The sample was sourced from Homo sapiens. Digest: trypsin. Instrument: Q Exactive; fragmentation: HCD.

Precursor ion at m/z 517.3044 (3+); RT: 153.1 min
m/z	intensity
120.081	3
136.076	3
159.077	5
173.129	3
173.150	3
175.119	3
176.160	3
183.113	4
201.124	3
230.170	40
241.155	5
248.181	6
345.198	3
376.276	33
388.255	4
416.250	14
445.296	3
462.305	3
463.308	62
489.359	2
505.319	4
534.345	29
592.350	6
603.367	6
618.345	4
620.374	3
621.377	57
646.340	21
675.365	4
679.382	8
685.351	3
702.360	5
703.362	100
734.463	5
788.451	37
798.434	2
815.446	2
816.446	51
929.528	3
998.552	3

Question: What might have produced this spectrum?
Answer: [+229.1629]-WTEGLISASK[+229.1629] (firm, 99%)

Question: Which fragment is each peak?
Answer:
* 159.077 = int. SA
* 173.129 = int. IS-28
* 183.113 = int. IS-18
* 201.124 = int. IS
* 230.170 = whole tag
* 376.276 = y1
* 388.255 = a1
* 416.250 = b1
* 445.296 = y2-18
* 463.308 = y2
* 534.345 = y3
* 603.367 = y4-18
* 618.345 = a3
* 621.377 = y4
* 646.340 = b3
* 675.365 = a4
* 685.351 = b4-18
* 703.362 = b4
* 734.463 = y5
* 788.451 = a5
* 798.434 = b5-18
* 816.446 = b5
* 929.528 = b6
* 998.552 = b7-18

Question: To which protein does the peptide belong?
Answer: Huntingtin-interacting protein 1-related protein (HIP1R, O75146), residues 868 to 877 (not unique: other genes encoding it, 1).

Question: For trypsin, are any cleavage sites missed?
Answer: No, none.

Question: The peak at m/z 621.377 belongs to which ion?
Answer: It is y4 at m/z 621.377: the last 4 residues (SASK), charge 1+.